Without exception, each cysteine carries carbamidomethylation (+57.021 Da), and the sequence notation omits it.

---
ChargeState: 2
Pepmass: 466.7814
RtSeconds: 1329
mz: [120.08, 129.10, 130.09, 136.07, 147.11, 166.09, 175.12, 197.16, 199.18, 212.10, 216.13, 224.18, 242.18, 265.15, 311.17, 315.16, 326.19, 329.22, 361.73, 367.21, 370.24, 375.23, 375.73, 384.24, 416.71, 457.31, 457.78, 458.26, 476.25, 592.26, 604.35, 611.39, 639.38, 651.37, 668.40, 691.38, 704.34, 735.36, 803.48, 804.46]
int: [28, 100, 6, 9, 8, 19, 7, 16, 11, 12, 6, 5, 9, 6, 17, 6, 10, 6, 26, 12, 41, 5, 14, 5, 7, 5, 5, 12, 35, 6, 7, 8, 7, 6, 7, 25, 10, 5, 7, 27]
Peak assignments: 120.08 (immonium F) | 166.09 (y1) | 212.10 (internal PN) | 216.13 (internal SK) | 224.18 (b2-H2O) | 242.18 (b2) | 265.15 (y2) | 311.17 (internal PNV) | 326.19 (b6-NH3++) | 329.22 (b3) | 375.23 (b7-H2O++) | 375.73 (b7-NH3++) | 384.24 (b7++) | 457.31 (b4) | 457.78 (precursor-H2O++) | 458.26 (precursor-NH3++) | 476.25 (y4) | 604.35 (y5) | 651.37 (b6-NH3) | 668.40 (b6) | 691.38 (y6) | 804.46 (y7)
Plausible peptides:
1. KLSKPNVF (prob. 0.99)
Mods: none | Calculated mass: 931.5491 Da | Precursor mass error: -0.9 ppm | Backbone bonds with an ion: 6 of 7 | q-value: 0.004 | Specificity: one end was not made by the enzyme

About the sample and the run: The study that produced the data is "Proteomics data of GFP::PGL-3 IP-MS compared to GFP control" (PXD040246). The analysed material came from Caenorhabditis elegans. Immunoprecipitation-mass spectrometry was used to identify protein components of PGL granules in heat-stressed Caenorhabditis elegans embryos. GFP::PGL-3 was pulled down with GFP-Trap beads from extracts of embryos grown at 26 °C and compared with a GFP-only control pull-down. Sample conditions: material: embryos; treatment: heat stress (26 °C); extract: GFP-Trap immunoprecipitation. The digest was prepared with trypsin. MS instrument: Orbitrap Exploris 480 | fragmentation: HCD.